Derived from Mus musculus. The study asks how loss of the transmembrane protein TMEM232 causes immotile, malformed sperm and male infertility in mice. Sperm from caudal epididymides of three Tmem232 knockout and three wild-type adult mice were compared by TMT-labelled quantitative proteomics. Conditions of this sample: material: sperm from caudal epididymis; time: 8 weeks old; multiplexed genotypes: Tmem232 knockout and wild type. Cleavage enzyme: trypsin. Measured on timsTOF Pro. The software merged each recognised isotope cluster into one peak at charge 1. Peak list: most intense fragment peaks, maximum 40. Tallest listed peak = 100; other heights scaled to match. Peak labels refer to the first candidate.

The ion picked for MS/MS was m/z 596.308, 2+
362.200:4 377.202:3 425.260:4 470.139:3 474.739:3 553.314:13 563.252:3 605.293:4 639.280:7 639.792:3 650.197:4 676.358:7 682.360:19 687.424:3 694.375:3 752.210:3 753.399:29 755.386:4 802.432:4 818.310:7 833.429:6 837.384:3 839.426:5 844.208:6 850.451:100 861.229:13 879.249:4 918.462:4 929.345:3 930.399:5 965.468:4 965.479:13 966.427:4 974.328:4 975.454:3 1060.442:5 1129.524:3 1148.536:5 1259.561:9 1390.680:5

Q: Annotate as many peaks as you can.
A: 425.260 -> y3, 553.314 -> y4, 682.360 -> y5, 753.399 -> y6, 377.202 -> y6^2, 850.451 -> y7, 965.479 -> y8, 833.429 -> y7-NH3, 563.252 -> int PAEQH

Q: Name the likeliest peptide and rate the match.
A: [Acetyl]-ALDPAEQHLR - 0.99

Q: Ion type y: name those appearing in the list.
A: y3, y4, y5, y6, y7 and y8.